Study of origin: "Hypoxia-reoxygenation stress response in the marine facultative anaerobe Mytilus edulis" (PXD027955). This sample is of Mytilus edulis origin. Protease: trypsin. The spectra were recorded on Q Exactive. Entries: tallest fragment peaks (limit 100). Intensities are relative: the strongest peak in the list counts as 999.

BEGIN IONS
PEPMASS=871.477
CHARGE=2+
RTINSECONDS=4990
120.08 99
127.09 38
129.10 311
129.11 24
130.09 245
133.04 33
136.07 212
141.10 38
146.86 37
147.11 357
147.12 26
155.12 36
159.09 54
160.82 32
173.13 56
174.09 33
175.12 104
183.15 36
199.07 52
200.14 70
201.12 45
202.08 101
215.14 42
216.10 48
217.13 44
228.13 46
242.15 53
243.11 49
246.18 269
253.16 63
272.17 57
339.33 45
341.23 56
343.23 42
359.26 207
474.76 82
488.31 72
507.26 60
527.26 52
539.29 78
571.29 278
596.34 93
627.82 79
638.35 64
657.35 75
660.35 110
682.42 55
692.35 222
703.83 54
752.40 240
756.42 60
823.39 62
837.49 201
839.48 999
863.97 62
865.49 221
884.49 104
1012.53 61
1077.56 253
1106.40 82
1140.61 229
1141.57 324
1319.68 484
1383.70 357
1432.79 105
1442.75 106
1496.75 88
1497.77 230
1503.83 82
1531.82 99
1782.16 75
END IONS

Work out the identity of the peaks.
ion	m/z
y_1-H2O	129.10
y_1-NH3	130.09
y_1	147.11
y_2	246.18
b_2-NH3	253.16
b_3	341.23
y_3	359.26
y_4	488.31
b_10^2+	571.29
b_11^2+	627.82
b_6	638.35
b_12^2+	692.35
b_7	752.40
a_8	837.49
precursor-CH4SO^2+	839.48
b_8	865.49
b_9	1012.53
b_10-CH4SO	1077.56
b_10	1141.57
b_12-CH4SO	1319.68
b_12	1383.70
b_13	1496.75

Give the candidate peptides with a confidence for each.
  LRAPAENIM[Oxidation]ELELVK	near certain, 99%

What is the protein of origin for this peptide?
DLG1 (MEDL_20733, A0A8S3RHZ5), residues 268 to 282.

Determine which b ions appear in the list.
b3, b6, b7, b8, b9, b10, b11, b12 and b13.

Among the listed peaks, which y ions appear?
y1, y2, y3 and y4.